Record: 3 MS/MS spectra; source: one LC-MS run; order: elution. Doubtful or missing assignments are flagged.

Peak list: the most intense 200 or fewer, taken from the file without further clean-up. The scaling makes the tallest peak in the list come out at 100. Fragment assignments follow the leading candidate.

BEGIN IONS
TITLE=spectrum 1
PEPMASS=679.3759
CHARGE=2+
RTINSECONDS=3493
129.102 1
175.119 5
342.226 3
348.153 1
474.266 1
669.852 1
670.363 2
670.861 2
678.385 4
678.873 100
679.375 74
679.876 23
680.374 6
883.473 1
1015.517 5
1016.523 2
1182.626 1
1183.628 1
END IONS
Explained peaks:
175.119,y1 +R
474.266,y4 +VAE
1015.517,y9
342.226,b3 +GKR
883.473,b8
1182.626,b11 +VAE
670.363,parent-NH3++
678.873,parent++
670.861,parent-NH3++ M+1
679.375,parent++ M+1
679.876,parent++ M+2
680.374,parent++ M+3
1016.523,y9 M+1
1183.628,b11 M+1
Proposed sequence: GKRPLMAEVAER picked at isotope +1 (prob. 80%)

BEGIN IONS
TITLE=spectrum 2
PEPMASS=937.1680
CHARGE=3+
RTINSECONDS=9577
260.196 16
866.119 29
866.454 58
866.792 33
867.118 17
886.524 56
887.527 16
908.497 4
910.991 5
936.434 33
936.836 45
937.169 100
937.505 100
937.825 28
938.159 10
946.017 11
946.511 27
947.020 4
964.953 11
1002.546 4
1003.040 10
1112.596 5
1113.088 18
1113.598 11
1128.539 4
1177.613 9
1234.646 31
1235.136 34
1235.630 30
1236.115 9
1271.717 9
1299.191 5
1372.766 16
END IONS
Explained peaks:
260.196,y2 +LK
886.524,y8
1271.717,y12
1372.766,y13 +T
910.991,y17++
946.511,y18++ +A
1003.040,y19++ +I
1113.088,y21++ +GY
1177.613,y22++ +E
1299.191,y24++ +KD
866.454,y24+++
937.169,parent+++
866.792,y24+++ M+1
887.527,y8 M+1
937.505,parent+++ M+1
947.020,y18++ M+1
1113.598,y21++ M+1
Proposed sequence: VLKDEGYIAGYQ[+0.9840]VTGEAKPSLSIELK (prob. 75%); VLKDEGYIAGYQVTGEAKPSLSIELK picked at isotope +1 (prob. 5%)
The extra dalton could be deamidation or an isotope peak.

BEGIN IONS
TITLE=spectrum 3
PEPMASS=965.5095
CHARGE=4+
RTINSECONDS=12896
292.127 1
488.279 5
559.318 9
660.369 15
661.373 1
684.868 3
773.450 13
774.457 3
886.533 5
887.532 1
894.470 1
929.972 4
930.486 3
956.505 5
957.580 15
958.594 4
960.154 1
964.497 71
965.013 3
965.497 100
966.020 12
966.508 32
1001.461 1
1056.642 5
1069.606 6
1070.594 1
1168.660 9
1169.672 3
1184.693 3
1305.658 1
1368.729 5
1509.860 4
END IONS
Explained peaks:
488.279,y4
559.318,y5 +A
660.369,y6 +T
773.450,y7 +L
886.533,y8 +L
957.580,y9 +A
1056.642,y10 +V
1184.693,y11 +Q
1509.860,y14 +PEV
956.505,b9
1069.606,b10 +I
1168.660,b11 +V
1368.729,b13 +AE
684.868,b13++
894.470,b16++ +YQQ
929.972,b17++ +A
292.127,int. YQ
661.373,y6 M+1
774.457,y7 M+1
887.532,y8 M+1
1169.672,b11 M+1
Proposed sequence: ALSVEEKAQIVAEYQQAAGDTGSPEVQVALLTANINK picked at isotope +3 (prob. 90%)
Modified residues: none
Formula: C167H275N45O59
Protein match: Small ribosomal subunit protein uS15 (rpsO, Q88DV9)
Position in protein: 2-38

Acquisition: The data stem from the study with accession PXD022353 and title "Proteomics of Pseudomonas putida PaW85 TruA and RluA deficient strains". The sample derives from Pseudomonas putida KT2440. Sample conditions: strain: PaW85 (KT2440 isogenic); material: whole cells; genotype: wild type; medium: M9 glucose + casamino acids; time: mid-log phase. Cleaved with trypsin. Spectrometer: LTQ Orbitrap XL.